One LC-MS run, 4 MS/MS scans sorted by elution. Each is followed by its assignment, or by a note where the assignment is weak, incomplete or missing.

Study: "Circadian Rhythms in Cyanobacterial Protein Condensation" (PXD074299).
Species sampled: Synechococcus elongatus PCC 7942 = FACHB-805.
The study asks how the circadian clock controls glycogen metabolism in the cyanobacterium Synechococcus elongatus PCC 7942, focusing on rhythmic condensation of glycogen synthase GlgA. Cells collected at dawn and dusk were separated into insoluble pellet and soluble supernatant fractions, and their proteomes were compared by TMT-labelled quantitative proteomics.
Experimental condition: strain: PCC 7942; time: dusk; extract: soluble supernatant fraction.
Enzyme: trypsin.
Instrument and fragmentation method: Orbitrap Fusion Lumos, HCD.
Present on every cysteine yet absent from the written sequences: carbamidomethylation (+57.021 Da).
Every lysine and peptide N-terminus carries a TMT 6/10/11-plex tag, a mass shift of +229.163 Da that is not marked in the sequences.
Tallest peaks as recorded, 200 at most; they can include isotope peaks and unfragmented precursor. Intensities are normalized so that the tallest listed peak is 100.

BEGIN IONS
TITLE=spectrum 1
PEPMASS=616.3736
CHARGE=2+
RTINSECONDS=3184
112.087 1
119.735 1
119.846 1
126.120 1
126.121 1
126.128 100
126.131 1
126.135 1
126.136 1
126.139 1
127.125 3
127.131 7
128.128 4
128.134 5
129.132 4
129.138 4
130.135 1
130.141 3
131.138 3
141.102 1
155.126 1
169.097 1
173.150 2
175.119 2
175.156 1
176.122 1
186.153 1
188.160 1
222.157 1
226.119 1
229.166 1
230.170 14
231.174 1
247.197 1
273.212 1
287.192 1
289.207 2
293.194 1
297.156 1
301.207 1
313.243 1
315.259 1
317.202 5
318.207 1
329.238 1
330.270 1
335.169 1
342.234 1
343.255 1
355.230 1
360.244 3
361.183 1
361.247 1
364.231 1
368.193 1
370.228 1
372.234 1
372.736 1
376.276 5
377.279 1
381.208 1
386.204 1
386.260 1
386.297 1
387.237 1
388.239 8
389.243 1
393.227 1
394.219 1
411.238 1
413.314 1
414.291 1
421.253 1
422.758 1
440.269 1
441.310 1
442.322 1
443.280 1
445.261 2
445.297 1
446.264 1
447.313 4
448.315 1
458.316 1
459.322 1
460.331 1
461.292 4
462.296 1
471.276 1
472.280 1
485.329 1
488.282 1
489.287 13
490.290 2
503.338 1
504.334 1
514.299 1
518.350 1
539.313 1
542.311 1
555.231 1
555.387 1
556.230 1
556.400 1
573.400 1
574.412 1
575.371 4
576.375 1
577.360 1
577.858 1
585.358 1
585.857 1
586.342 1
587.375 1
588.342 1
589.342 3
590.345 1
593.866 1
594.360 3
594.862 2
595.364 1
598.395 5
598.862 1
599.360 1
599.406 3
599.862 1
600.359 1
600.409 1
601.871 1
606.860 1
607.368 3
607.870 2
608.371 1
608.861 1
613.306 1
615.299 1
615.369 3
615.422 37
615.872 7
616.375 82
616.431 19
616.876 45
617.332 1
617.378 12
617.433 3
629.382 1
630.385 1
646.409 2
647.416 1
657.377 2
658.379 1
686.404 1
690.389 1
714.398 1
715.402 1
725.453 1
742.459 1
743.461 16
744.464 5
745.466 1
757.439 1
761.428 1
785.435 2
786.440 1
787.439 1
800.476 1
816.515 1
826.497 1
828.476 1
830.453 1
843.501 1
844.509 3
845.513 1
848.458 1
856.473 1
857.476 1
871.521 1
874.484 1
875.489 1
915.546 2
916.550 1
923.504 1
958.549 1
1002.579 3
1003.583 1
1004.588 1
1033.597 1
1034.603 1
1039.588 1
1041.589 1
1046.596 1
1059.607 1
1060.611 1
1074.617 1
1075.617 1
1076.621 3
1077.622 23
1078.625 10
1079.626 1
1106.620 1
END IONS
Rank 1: SATPAGAAK
Match confidence: high
Molecular formula: C48[13C]8H96N12[15N]2O16; Share of listed intensity explained: 69%; Observed mass: 1230.733 Da; Cleavage: one end was not made by the enzyme
Interpreted peaks: 376.276 y1, 447.313 y2, 518.350 y3, 575.371 y4, 646.409 y5, 743.461 y6, 372.234 y6++, 844.509 y7, 422.758 y7++, 915.546 y8, 317.202 b1, 388.239 b2, 489.287 b3, 586.342 b4, 657.377 b5, 714.398 b6, 785.435 b7, 856.473 b8, 629.382 y5-NH3, 826.497 y7-H2O, 370.228 b2-H2O, 471.276 b3-H2O, 289.207 a1, 360.244 a2, 461.292 a3, 686.404 a6, 757.439 a7, 828.476 a8, 607.368 parent-H2O++, 616.375 parent++, 141.102 PA-CO internal, 169.097 PA internal, 226.119 PAG internal, 297.156 PAGA internal, 368.193 PAGAA internal, 230.170 intact tag, 126.120 reporter, 126.121 reporter, 126.128 reporter, 126.131 reporter, 126.135 reporter, 126.136 reporter, 127.125 reporter, 127.131 reporter, 128.128 reporter, 128.134 reporter, 129.132 reporter, 129.138 reporter, 130.135 reporter, 130.141 reporter, 131.138 reporter, 231.174 intact tag isotope, 318.207 b1 isotope, 361.247 a2 isotope, 372.736 y6++ isotope, 377.279 y1 isotope, 389.243 b2 isotope, 448.315 y2 isotope, 462.296 a3 isotope, 472.280 b3-H2O isotope, 490.290 b3 isotope, 576.375 y4 isotope, 607.870 parent-H2O++ isotope, 608.371 parent-H2O++ 2nd isotope, 616.876 parent++ isotope, 617.378 parent++ 2nd isotope, 630.385 y5-NH3 isotope, 647.416 y5 isotope, 658.379 b5 isotope, 715.402 b6 isotope, 744.464 y6 isotope, 745.466 y6 2nd isotope, 786.440 b7 isotope, 787.439 b7 2nd isotope, 845.513 y7 isotope, 857.476 b8 isotope, 916.550 y8 isotope

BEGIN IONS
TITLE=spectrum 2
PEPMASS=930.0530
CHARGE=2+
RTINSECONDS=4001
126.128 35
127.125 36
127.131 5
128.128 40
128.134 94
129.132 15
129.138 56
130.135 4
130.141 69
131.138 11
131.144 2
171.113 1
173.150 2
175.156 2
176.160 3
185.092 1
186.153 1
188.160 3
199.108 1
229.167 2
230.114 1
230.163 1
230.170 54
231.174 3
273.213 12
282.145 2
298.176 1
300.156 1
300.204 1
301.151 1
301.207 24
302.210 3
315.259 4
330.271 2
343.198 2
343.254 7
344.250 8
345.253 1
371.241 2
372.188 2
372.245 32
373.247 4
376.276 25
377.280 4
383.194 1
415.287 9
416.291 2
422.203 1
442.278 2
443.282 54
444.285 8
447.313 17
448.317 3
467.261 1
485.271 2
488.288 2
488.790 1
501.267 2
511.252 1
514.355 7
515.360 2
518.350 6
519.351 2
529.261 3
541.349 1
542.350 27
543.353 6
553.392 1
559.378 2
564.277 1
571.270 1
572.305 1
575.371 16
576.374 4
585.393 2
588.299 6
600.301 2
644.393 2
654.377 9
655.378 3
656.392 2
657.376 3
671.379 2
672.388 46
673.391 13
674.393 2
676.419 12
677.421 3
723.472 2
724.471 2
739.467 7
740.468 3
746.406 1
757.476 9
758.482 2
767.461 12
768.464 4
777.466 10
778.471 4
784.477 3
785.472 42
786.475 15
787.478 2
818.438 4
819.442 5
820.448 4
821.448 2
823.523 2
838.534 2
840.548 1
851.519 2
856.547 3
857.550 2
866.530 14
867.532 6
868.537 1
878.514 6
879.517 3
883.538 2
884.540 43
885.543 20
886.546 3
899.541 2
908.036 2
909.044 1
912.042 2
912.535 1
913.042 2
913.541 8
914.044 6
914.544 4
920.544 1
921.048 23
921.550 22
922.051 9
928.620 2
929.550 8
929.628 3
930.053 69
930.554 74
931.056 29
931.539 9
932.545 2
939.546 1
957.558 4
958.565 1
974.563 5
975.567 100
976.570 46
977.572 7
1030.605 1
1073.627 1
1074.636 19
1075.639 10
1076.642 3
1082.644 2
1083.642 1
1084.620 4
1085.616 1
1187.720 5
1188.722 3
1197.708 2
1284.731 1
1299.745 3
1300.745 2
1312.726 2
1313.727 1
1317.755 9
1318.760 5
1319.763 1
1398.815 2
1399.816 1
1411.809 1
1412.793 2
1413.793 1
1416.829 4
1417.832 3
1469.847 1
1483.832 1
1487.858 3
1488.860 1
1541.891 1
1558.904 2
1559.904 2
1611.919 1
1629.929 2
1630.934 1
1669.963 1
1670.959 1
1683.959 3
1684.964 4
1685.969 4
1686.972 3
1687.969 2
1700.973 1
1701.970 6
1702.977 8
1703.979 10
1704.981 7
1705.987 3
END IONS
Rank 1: unidentified
Observed mass: 1858.091 Da

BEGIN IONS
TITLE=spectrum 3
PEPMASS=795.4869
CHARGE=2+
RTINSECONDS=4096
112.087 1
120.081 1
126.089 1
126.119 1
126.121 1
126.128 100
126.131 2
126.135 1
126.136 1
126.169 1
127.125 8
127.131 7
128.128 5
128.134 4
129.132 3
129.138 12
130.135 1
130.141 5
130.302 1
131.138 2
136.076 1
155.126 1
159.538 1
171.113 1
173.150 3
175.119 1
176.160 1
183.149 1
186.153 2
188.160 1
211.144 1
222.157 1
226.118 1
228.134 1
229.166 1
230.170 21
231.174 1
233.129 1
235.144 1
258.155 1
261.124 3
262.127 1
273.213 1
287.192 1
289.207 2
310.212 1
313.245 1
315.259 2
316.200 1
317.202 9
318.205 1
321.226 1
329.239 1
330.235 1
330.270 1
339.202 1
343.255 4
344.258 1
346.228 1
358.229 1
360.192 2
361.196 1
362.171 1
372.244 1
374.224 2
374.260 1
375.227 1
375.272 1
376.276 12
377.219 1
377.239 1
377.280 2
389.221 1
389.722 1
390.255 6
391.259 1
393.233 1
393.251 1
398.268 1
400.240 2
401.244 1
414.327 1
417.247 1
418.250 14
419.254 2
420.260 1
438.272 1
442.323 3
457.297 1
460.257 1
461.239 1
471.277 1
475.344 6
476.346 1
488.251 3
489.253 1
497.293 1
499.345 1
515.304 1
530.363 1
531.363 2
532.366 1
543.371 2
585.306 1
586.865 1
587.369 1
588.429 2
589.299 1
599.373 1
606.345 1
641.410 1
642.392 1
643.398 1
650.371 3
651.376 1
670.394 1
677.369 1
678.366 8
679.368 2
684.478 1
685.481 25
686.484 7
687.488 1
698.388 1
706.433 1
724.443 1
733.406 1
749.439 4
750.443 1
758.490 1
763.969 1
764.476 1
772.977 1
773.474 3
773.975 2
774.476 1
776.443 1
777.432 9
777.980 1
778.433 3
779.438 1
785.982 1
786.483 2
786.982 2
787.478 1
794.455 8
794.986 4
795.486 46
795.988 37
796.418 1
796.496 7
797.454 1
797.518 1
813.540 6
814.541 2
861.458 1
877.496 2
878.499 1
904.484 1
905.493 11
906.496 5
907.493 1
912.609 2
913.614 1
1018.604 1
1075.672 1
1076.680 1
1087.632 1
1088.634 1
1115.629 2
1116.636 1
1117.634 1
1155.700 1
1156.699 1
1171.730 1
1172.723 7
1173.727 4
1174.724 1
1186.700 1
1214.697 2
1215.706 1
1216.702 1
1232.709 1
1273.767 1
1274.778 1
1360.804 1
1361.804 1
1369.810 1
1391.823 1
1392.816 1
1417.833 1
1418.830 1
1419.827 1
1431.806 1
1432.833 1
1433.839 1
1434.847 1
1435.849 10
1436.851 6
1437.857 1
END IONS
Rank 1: STPYVQPLVK
Match confidence: high
Molecular formula: C69[13C]8H126N14[15N]2O19; Share of listed intensity explained: 83%; Observed mass: 1588.959 Da; Cleavage: one end was not made by the enzyme
Interpreted peaks: 376.276 y1, 475.344 y2, 588.429 y3, 685.481 y4, 813.540 y5, 912.609 y6, 1075.672 y7, 1172.723 y8, 586.865 y8++, 1273.767 y9, 317.202 b1, 418.250 b2, 515.304 b3, 678.366 b4, 777.432 b5, 905.493 b6, 1115.629 b8, 1214.697 b9, 1155.700 y8-NH3, 400.240 b2-H2O, 497.293 b3-H2O, 289.207 a1, 390.255 a2, 650.371 a4, 749.439 a5, 877.496 a6, 1087.632 a8, 1186.700 a9, 786.483 parent-H2O++, 786.982 parent-NH3++, 795.486 parent++, 183.149 PL-CO internal, 211.144 PL internal, 226.118 QP internal, 228.134 VQ internal, 233.129 PY-CO internal, 261.124 PY internal, 310.212 PLV internal, 339.202 QPL internal, 360.192 PYV internal, 362.171 TPY internal, 438.272 VQPL internal, 461.239 TPYV internal, 488.251 PYVQ internal, 585.306 PYVQP internal, 698.388 PYVQPL internal, 136.076 imm Y, 230.170 intact tag, 126.119 reporter, 126.121 reporter, 126.128 reporter, 126.131 reporter, 126.135 reporter, 126.136 reporter, 127.125 reporter, 127.131 reporter, 128.128 reporter, 128.134 reporter, 129.132 reporter, 129.138 reporter, 130.135 reporter, 130.141 reporter, 131.138 reporter, 231.174 intact tag isotope, 262.127 PY internal isotope, 318.205 b1 isotope, 361.196 PYV internal isotope, 377.280 y1 isotope, 391.259 a2 isotope, 401.244 b2-H2O isotope, 419.254 b2 isotope, 420.260 b2 2nd isotope, 476.346 y2 isotope, 489.253 PYVQ internal isotope, 587.369 y8++ isotope, 651.376 a4 isotope, 679.368 b4 isotope, 686.484 y4 isotope, 687.488 y4 2nd isotope, 750.443 a5 isotope, 778.433 b5 isotope, 779.438 b5 2nd isotope, 787.478 parent-NH3++ isotope, 795.988 parent++ isotope, 796.496 parent++ 2nd isotope, 814.541 y5 isotope, 878.499 a6 isotope, 906.496 b6 isotope, 907.493 b6 2nd isotope, 913.614 y6 isotope, 1076.680 y7 isotope, 1088.634 a8 isotope, 1116.636 b8 isotope, 1117.634 b8 2nd isotope, 1156.699 y8-NH3 isotope, 1173.727 y8 isotope, 1174.724 y8 2nd isotope, 1215.706 b9 isotope, 1216.702 b9 2nd isotope, 1274.778 y9 isotope

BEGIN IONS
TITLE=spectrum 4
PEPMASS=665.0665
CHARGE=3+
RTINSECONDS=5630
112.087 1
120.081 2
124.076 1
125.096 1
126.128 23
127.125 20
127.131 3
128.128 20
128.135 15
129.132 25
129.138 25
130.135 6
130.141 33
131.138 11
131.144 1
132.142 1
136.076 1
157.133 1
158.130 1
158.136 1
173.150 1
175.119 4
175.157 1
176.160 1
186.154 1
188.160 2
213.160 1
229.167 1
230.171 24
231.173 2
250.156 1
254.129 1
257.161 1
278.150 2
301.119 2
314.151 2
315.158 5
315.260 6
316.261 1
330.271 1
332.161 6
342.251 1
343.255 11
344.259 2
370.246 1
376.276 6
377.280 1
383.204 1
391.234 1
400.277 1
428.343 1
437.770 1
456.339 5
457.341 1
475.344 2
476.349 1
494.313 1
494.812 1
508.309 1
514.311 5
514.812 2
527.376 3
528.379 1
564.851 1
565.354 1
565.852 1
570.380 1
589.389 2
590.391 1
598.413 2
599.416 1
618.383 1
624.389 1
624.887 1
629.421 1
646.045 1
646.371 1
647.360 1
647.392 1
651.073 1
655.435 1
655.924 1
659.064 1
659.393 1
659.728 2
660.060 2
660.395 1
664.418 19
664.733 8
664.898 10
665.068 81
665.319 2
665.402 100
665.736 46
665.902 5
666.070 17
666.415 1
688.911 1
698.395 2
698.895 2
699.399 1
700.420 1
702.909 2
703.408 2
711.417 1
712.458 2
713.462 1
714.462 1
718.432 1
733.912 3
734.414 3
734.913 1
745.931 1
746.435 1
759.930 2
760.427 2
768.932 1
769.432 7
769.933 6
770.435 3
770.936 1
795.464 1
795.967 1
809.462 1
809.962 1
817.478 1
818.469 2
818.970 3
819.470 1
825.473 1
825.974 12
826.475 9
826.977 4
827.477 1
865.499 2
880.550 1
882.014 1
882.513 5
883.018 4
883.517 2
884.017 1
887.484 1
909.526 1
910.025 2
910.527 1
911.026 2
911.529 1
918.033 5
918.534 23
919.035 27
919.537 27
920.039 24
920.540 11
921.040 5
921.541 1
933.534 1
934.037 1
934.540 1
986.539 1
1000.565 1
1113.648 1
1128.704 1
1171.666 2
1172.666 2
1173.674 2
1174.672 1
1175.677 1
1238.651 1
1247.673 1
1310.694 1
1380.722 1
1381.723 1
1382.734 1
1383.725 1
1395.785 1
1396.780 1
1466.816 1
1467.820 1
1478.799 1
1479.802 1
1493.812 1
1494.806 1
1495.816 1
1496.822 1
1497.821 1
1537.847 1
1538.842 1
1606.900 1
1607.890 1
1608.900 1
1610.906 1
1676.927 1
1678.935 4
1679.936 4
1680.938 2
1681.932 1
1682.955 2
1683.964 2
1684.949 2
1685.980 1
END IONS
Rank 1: LLAAGGPALLFENVK with a sodium ion in place of a proton (+21.982 Da); the site is not settled
Match confidence: fairly high
Protein match: 3-octaprenyl-4hydroxybenzoate decarboxylase (Synpcc7942_2588, Q31K01); Protein positions: 38-52; Taxon: Synechococcus elongatus; Observed mass: 1992.178 Da
Interpreted peaks: 376.276 y1, 475.344 y2, 589.389 y3, 887.484 y5, 1000.565 y6, 1113.648 y7, 1395.785 y11, 698.395 y11++, 1466.816 y12, 733.912 y12++, 1537.847 y13, 769.432 y13++, 825.974 y14++, 343.255 b1, 456.339 b2, 527.376 b3, 598.413 b4, 655.435 b5, 712.458 b6, 880.550 b8, 457.341 y2-H2O, 760.427 y13-H2O++, 315.260 a1, 428.343 a2, 659.064 parent-H2O+++, 659.393 parent-NH3+++, 665.068 parent+++, 120.081 imm F, 230.171 intact tag, 126.128 reporter, 127.125 reporter, 127.131 reporter, 128.128 reporter, 128.135 reporter, 129.132 reporter, 129.138 reporter, 130.135 reporter, 130.141 reporter, 131.138 reporter, 131.144 reporter, 132.142 reporter isotope, 231.173 intact tag isotope, 316.261 a1 isotope, 344.259 b1 isotope, 377.280 y1 isotope, 476.349 y2 isotope, 528.379 b3 isotope, 590.391 y3 isotope, 599.416 b4 isotope, 659.728 parent-NH3+++ isotope, 660.060 parent-NH3+++ 2nd isotope, 660.395 parent-NH3+++ 3rd isotope, 665.402 parent+++ isotope, 665.736 parent+++ 2nd isotope, 666.070 parent+++ 3rd isotope, 698.895 y11++ isotope, 699.399 y11++ 2nd isotope, 713.462 b6 isotope, 714.462 b6 2nd isotope, 734.414 y12++ isotope, 734.913 y12++ 2nd isotope, 769.933 y13++ isotope, 770.435 y13++ 2nd isotope, 770.936 y13++ 3rd isotope, 826.475 y14++ isotope, 826.977 y14++ 2nd isotope, 827.477 y14++ 3rd isotope, 1396.780 y11 isotope, 1467.820 y12 isotope, 1538.842 y13 isotope